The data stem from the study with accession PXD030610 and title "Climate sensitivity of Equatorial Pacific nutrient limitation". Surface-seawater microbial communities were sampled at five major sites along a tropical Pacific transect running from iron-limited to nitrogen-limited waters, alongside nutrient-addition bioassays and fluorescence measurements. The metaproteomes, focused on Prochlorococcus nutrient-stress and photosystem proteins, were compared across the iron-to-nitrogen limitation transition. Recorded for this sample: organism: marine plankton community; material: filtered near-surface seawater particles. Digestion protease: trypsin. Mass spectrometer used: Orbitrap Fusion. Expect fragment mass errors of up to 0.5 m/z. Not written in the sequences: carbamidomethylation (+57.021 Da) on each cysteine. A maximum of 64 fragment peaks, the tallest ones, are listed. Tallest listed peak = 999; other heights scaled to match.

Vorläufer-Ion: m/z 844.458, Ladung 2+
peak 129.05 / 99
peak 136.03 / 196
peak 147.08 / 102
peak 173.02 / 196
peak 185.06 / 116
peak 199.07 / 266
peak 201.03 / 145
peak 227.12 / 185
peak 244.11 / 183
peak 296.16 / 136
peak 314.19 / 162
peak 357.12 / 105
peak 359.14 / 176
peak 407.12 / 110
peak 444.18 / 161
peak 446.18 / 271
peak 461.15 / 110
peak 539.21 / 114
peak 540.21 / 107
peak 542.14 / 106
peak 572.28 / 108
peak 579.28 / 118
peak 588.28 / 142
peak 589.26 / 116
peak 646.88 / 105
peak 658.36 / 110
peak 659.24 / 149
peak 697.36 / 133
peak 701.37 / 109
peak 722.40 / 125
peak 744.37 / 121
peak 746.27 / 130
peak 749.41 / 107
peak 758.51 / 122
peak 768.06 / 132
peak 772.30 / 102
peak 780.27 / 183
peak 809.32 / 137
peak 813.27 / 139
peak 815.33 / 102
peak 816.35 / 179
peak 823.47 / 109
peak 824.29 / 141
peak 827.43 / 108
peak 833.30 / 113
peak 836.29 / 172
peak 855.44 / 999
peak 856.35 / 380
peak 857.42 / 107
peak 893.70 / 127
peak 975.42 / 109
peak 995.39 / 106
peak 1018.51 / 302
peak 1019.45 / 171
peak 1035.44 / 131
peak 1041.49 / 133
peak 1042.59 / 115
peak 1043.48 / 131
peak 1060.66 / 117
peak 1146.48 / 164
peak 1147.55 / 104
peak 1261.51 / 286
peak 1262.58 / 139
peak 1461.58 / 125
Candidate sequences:
  IISIDQYPVNVSPSR (prob. 99%)
Modifications: none; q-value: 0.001; Measured neutral mass: 1686.901 Da; Residues the ladder does not order: P8-V9, N10-V11, P13-R15
Assigned peaks:
- 136.03: imm(Y)
- 199.07: a2
- 227.12: b2
- 244.11: y2-H2O
- 296.16: b3-H2O
- 314.19: b3
- 359.14: y3
- 446.18: y4
- 542.14: b5
- 659.24: y6
- 815.33: b7-H2O
- 816.35: b7-NH3
- 833.30: b7
- 855.44: y8
- 856.35: y8 13C
- 1018.51: y9
- 1019.45: y9 13C
- 1146.48: y10
- 1147.55: y10 13C
- 1261.51: y11
- 1262.58: y11 13C
- 1461.58: y13